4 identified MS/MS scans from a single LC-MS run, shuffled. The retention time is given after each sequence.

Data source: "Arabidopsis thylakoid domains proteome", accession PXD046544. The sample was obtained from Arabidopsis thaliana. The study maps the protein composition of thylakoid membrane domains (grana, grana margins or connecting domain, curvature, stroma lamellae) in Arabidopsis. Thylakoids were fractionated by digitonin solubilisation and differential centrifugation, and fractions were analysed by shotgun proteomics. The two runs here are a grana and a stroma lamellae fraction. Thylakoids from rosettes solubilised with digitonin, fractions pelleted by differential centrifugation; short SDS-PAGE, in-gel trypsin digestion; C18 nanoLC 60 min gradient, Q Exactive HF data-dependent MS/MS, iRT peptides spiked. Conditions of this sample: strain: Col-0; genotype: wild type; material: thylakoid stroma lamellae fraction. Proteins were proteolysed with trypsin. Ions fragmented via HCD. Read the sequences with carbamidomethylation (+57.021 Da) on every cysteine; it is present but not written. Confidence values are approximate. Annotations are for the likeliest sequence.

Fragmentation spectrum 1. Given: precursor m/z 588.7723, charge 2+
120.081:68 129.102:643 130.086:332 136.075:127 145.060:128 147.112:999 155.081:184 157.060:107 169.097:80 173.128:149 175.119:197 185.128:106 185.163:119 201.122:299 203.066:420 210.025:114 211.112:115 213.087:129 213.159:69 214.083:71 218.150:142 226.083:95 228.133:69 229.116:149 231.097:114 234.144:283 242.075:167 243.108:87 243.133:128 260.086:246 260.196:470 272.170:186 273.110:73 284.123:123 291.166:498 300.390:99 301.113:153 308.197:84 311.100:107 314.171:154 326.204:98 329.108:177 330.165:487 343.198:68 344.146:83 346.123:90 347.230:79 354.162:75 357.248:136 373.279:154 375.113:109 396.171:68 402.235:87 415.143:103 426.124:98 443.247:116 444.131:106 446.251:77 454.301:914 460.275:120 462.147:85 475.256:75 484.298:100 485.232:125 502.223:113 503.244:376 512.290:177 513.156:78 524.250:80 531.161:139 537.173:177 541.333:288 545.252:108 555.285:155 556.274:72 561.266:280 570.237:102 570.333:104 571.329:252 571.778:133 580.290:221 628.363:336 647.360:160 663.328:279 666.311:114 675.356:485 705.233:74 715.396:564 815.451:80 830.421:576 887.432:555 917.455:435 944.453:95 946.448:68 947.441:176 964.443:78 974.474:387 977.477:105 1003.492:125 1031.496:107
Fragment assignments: 147.112 -> y1 +K; 260.196 -> y2 +I; 357.248 -> y3 +P; 454.301 -> y4 +P; 541.333 -> y5 +S; 628.363 -> y6 +S; 715.396 -> y7 +S; 830.421 -> y8 +D; 917.455 -> y9 +S; 974.474 -> y10 +G; 545.252 -> y11++ +N[+0.9840]; 203.066 -> b2 +SN[+0.9840]; 260.086 -> b3 +G; 462.147 -> b5 +SD; 129.102 -> y1-H2O; 130.086 -> y1-NH3; 242.075 -> b3-H2O; 329.108 -> b4-H2O; 444.131 -> b5-H2O; 531.161 -> b6-H2O; 705.233 -> b8-H2O; 308.197 -> internal-PPI; 375.113 -> internal-N[+0.9840]GSD
Likeliest peptide: SN[+0.9840]GSDSSSPPIK
Certainty: 0.98
Recorded at 10.4 min

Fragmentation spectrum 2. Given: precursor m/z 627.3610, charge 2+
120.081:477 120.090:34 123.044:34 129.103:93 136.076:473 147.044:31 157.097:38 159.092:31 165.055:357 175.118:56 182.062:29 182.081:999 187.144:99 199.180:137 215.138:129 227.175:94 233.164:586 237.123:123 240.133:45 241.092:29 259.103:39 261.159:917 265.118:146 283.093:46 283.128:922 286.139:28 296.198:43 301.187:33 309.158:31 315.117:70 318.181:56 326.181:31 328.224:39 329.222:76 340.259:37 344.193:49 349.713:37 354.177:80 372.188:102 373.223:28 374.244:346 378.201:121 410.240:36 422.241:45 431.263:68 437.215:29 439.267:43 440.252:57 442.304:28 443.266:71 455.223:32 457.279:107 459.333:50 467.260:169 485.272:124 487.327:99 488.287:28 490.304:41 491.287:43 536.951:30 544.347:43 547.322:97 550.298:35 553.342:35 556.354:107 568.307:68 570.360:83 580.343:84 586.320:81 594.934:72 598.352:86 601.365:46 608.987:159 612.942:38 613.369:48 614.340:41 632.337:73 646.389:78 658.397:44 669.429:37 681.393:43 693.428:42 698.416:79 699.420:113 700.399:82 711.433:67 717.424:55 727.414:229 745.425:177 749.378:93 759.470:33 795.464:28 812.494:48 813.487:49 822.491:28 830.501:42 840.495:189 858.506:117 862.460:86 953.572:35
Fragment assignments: 182.081 -> y1 +Y; 283.128 -> y2 +T; 261.159 -> b2 +FL; 374.244 -> b3 +I; 487.327 -> b4 +L; 544.347 -> b5 +G; 601.365 -> b6 +G; 658.397 -> b7 +G; 745.425 -> b8 +S; 858.506 -> b9 +L; 265.118 -> y2-H2O; 378.201 -> y3-H2O; 491.287 -> y4-H2O; 749.378 -> y8-H2O; 862.460 -> y9-H2O; 727.414 -> b8-H2O; 840.495 -> b9-H2O; 953.572 -> b10-H2O; 233.164 -> a2; 459.333 -> a4; 717.424 -> a8; 187.144 -> internal-LT-CO; 199.180 -> internal-LI-CO; 215.138 -> internal-LT; 227.175 -> internal-LI; 259.103 -> internal-GGGS; 328.224 -> internal-LLT; 340.259 -> internal-LIL; 120.081 -> immonium F; 136.076 -> immonium Y
Likeliest peptide: FLILGGGSLLTY
Certainty: 0.99
Recorded at 57.5 min

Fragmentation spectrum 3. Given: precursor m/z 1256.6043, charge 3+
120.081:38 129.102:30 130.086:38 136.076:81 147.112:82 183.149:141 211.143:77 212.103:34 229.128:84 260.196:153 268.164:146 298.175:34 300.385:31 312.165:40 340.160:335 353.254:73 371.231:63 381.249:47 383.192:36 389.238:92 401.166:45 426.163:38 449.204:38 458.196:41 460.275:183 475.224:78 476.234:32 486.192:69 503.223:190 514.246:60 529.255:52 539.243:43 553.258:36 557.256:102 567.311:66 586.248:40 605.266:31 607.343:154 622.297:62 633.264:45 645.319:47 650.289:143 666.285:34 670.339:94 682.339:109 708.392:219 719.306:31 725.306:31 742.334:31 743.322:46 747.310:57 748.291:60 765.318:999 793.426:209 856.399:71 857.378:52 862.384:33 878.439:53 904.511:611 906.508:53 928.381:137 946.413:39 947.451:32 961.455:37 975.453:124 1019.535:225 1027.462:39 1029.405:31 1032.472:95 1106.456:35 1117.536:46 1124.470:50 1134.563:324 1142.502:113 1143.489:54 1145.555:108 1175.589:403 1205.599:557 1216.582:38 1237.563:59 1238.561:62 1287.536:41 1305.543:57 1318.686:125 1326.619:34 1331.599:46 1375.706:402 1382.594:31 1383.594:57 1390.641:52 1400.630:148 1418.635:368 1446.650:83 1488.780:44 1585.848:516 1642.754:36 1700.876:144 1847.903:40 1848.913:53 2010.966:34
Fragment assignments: 147.112 -> y1 +K; 260.196 -> y2 +L; 389.238 -> y3 +E; 460.275 -> y4 +A; 607.343 -> y5 +F; 708.392 -> y6 +T; 904.511 -> y8 +PV; 1019.535 -> y9 +D; 1134.563 -> y10 +D; 1205.599 -> y11 +A; 1318.686 -> y12 +L; 1375.706 -> y13 +G; 1488.780 -> y14 +L; 1585.848 -> y15 +P; 793.426 -> y15++; 1700.876 -> y16 +D; 1175.589 -> y22++; 514.246 -> b5; 670.339 -> b7 +GV; 856.399 -> b9 +GE; 1027.462 -> b11 +GN; 1142.502 -> b12 +D; 1418.635 -> b14 +LY; 129.102 -> y1-H2O; 130.086 -> y1-NH3; 371.231 -> y3-H2O; 1117.536 -> y10-NH3; 553.258 -> b6-H2O; 1124.470 -> b12-H2O; 1237.563 -> b13-H2O; 1238.561 -> b13-NH3; 1400.630 -> b14-H2O; 1390.641 -> a14; 183.149 -> internal-PL-CO; 211.143 -> internal-PL; 212.103 -> internal-PGG; 268.164 -> internal-PLG; 298.175 -> internal-PVT; 340.160 -> internal-PGGQ; 381.249 -> internal-PLGL; 383.192 -> internal-DPLG; 401.166 -> internal-N[+0.9840]GLD; 426.163 -> internal-YFD; 449.204 -> internal-TFAE; 503.223 -> internal-PGGQY; 567.311 -> internal-PLGLAD; 645.319 -> internal-PVTFAE; 650.289 -> internal-PGGQYF; 120.081 -> immonium F; 136.076 -> immonium Y
Likeliest peptide: IN[+0.9840]GLDGVGEGNDLYPGGQYFDPLGLADDPVTFAELK
Certainty: 0.95
Recorded at 61.6 min

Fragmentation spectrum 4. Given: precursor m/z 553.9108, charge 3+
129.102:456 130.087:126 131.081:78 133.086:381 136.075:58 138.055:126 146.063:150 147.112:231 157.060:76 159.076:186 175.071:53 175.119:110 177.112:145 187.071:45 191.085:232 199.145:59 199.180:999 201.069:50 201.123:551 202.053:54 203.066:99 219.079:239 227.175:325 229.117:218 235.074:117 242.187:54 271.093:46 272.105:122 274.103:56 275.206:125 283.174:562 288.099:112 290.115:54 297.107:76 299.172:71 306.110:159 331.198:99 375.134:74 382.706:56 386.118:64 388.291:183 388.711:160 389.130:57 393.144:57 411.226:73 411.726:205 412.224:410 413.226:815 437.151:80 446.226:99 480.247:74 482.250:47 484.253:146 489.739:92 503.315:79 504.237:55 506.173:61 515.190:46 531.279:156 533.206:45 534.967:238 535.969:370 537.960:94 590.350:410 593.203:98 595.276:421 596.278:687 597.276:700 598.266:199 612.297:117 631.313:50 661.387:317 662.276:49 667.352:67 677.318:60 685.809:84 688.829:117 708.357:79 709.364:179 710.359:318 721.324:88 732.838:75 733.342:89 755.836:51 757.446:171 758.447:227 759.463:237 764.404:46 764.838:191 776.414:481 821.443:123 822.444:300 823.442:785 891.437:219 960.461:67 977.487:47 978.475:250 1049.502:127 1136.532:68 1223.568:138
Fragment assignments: 147.112 -> y1 +K; 275.206 -> y2 +K; 388.291 -> y3 +L; 503.315 -> y4 +D; 590.350 -> y5 +S; 661.387 -> y6 +A; 331.198 -> y6++; 776.414 -> y7 +N[+0.9840]; 388.711 -> y7++; 891.437 -> y8 +D; 446.226 -> y8++; 978.475 -> y9 +S; 489.739 -> y9++; 1049.502 -> y10 +A; 1136.532 -> y11 +S; 1223.568 -> y12 +S; 612.297 -> y12++; 685.809 -> y13++ +M[+15.9949]; 721.324 -> y14++ +A; 764.838 -> y15++ +S; 219.079 -> b2 +MS; 290.115 -> b3 +A; 437.151 -> b4 +M[+15.9949]; 129.102 -> y1-H2O; 130.087 -> y1-NH3; 960.461 -> y9-H2O; 732.838 -> y15-CH4SO++; 755.836 -> y15-H2O++; 201.069 -> b2-H2O; 272.105 -> b3-H2O; 506.173 -> b5-H2O; 593.203 -> b6-H2O; 191.085 -> a2; 274.103 -> internal-ASD; 288.099 -> internal-SAM[+15.9949]-H2O; 306.110 -> internal-SAM[+15.9949]; 389.130 -> internal-ASDN[+0.9840]; 393.144 -> internal-SAM[+15.9949]S; 733.342 -> y15-CH4SO++ M+1
Likeliest peptide: MSAM[+15.9949]SSASDN[+0.9840]ASDLKK
Certainty: 0.99
Recorded at 12.8 min